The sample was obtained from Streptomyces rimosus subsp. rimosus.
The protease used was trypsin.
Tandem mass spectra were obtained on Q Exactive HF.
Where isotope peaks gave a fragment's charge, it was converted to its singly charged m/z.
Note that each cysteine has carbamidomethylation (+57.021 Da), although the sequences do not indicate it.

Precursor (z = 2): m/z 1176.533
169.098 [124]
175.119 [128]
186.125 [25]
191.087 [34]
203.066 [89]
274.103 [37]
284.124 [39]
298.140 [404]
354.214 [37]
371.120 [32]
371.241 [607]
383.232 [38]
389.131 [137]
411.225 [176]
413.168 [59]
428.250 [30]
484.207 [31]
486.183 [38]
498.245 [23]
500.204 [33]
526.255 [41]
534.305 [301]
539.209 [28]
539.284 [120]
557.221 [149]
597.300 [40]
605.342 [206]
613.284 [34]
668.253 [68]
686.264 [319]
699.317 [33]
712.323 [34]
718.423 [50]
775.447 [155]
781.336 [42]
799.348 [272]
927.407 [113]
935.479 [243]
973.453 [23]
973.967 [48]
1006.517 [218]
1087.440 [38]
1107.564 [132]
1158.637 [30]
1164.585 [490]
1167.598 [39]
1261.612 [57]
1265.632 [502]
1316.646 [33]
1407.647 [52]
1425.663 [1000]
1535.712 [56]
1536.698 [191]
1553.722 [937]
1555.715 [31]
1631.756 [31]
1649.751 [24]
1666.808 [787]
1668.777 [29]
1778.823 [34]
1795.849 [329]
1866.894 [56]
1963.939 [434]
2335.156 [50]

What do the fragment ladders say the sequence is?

The 2+ precursor at m/z 1176.533 corresponds to a neutral mass of 2351.051 Da.

The y series goes from the C-terminus, and its starting value is water plus a proton (19.018):
y1 175.119: +156.101 = R
y3 371.241: +196.122 = perhaps P + V (order unknown)
y4 534.305: +163.064 = Y
y5 605.342: +71.037 = A
y6 718.423: +113.081 = L/I
y7 775.447: +57.024 = G
y8 935.479: +160.032 = C(+57.02)
y9 1006.517: +71.038 = A
y10 1107.564: +101.047 = T
y11 1164.585: +57.021 = G
y12 1265.632: +101.047 = T
y13 1425.663: +160.031 = C(+57.02)
y14 1553.722: +128.059 = Q
y15 1666.808: +113.086 = L/I
y16 1795.849: +129.041 = E
y17 1866.894: +71.045 = A
y18 1963.939: +97.045 = P
What is left from the last y ion to MH+: 388.12 = a stretch that the mass alone does not identify

b series | from N-terminus | start H+ (1.007):
b2 203.066: +202.059 = perhaps A + M, or D + S (order unknown)
b3 274.103: +71.037 = A
b4 389.131: +115.028 = D
b5 486.183: +97.052 = P
b6 557.221: +71.038 = A
b7 686.264: +129.043 = E
b8 799.348: +113.084 = L/I
b9 927.407: +128.059 = Q
b10 1087.440: +160.033 = C(+57.02)

Result: {202.059}ADPAELQCTGTACGLAY{196.122}R, incomplete where a mass is shown. Mass does not tell L from I, so L stands for either.

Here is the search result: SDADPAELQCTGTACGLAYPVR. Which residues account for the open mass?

202.059 = SD (calculated 202.059)
196.122 = PV (calculated 196.121)
Calculated mass 2351.052 Da; observed 2351.051 Da.

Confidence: 0.99
Identified fragments:
* 169.098 = int PA
* 175.119 = y1
* 203.066 = b2
* 274.103 = b3
* 284.124 = int ADP
* 298.140 = int PAE
* 354.214 = y3-NH3
* 371.120 = b4-H2O
* 371.241 = y3
* 389.131 = b4
* 411.225 = int PAEL
* 413.168 = int DPAE
* 486.183 = b5
* 534.305 = y4
* 539.209 = b6-H2O
* 539.284 = int PAELQ
* 557.221 = b6
* 605.342 = y5
* 668.253 = b7-H2O
* 686.264 = b7
* 699.317 = int PAELQC
* 718.423 = y6
* 775.447 = y7
* 781.336 = b8-H2O
* 799.348 = b8
* 927.407 = b9
* 935.479 = y8
* 973.967 = y18-NH3(2+)
* 1006.517 = y9
* 1087.440 = b10
* 1107.564 = y10
* 1164.585 = y11
* 1265.632 = y12
* 1407.647 = y13-H2O
* 1425.663 = y13
* 1535.712 = y14-H2O
* 1536.698 = y14-NH3
* 1553.722 = y14
* 1666.808 = y15
* 1778.823 = y16-NH3
* 1795.849 = y16
* 1866.894 = y17
* 1963.939 = y18